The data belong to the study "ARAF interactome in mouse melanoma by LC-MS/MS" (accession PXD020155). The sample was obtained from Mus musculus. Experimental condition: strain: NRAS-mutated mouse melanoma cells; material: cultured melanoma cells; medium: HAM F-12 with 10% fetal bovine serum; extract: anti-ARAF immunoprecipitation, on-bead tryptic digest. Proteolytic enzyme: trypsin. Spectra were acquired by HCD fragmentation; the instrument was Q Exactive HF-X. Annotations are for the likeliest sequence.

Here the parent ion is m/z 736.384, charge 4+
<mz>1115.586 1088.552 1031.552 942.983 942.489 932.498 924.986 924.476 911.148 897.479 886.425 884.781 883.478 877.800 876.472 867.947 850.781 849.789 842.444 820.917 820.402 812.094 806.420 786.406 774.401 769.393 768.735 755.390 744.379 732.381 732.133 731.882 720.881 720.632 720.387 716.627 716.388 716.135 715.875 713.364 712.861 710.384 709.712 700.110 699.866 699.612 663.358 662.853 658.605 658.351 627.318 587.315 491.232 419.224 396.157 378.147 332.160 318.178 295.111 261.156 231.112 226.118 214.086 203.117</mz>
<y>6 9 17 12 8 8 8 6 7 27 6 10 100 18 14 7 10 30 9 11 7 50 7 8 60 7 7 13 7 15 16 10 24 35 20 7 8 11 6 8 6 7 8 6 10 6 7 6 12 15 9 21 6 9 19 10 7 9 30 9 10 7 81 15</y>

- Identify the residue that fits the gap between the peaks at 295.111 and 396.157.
  Delta = 101.046; match: threonine (T) (residue mass 101.048).

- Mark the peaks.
  261.156 (y2), 318.178 (y3), 419.224 (y4), 587.315 (y6), 658.351 (y7), 897.479 (y10), 662.853 (y14++), 744.379 (y15++), 942.489 (y18++), 709.712 (y20+++), 755.390 (y21+++), 774.401 (y22+++), 812.094 (y23+++), 849.789 (y24+++), 883.478 (y25+++), 932.498 (y26+++), 699.612 (y26++++), 295.111 (b2), 396.157 (b3), 231.112 (b2-CH4SO), 332.160 (b3-CH4SO), 378.147 (b3-H2O), 491.232 (b4-H2O), 720.387 (precursor-CH4SO++++), 731.882 (precursor-H2O++++), 732.133 (precursor-NH3++++), 663.358 (y14++ iso1), 699.866 (y26++++ iso1), 700.110 (y26++++ iso2), 720.632 (precursor-CH4SO++++ iso1), 720.881 (precursor-CH4SO++++ iso2), 732.381 (precursor-NH3++++ iso1), 942.983 (y18++ iso1)

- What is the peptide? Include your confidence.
  #1 FM[+15.9949]TLLGHSRPIWYVGRDPAAAPATGNK (99%)